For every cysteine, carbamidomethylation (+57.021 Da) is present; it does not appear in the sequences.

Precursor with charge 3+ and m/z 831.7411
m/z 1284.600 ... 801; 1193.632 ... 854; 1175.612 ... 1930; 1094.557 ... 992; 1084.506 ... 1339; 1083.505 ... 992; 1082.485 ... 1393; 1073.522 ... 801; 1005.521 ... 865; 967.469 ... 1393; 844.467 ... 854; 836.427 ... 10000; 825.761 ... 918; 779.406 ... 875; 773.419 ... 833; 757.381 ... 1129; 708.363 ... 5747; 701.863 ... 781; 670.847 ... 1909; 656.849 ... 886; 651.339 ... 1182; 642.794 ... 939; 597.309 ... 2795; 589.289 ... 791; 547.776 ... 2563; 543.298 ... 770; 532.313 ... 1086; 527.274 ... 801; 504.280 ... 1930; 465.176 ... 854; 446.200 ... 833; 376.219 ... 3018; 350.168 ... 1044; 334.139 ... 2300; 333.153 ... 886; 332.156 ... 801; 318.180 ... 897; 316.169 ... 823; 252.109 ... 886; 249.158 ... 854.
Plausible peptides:
1) YSVPLSQTFAVFADMGAGFQTQK [99%]
Explained intensity: 59% | Cleavages seen: 11 of 22 | Organism: Flavobacterium johnsoniae | Order taken from the database: Y1-V3, P4-A10, F12-A13, T21-K23
Peak assignments:
m/z 1284.600 ... 801 ?; 1193.632 ... 854 b11; 1175.612 ... 1930 b11-18; 1094.557 ... 992 b10; 1084.506 ... 1339 ?; 1083.505 ... 992 ?; 1082.485 ... 1393 y10; 1073.522 ... 801 ?; 1005.521 ... 865 b9-18; 967.469 ... 1393 y9; 844.467 ... 854 ?; 836.427 ... 10000 y8; 825.761 ... 918 ?; 779.406 ... 875 y7; 773.419 ... 833 ?; 757.381 ... 1129 b7-18; 708.363 ... 5747 y6; 701.863 ... 781 ?; 670.847 ... 1909 ?; 656.849 ... 886 ?; 651.339 ... 1182 y5; 642.794 ... 939 ?; 597.309 ... 2795 ?; 589.289 ... 791 ?; 547.776 ... 2563 ?; 543.298 ... 770 ?; 532.313 ... 1086 ?; 527.274 ... 801 ?; 504.280 ... 1930 y4; 465.176 ... 854 ?; 446.200 ... 833 ?; 376.219 ... 3018 y3; 350.168 ... 1044 b3; 334.139 ... 2300 int FAD; 333.153 ... 886 ?; 332.156 ... 801 b3-18; 318.180 ... 897 int FAV; 316.169 ... 823 ?; 252.109 ... 886 ?; 249.158 ... 854 ?.

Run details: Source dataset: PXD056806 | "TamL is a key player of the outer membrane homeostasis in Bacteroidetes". The origin of the sample is Flavobacterium johnsoniae. Recorded for this sample: medium: CYE medium. Peptides were generated by digestion with trypsin. Spectra were acquired on timsTOF Pro.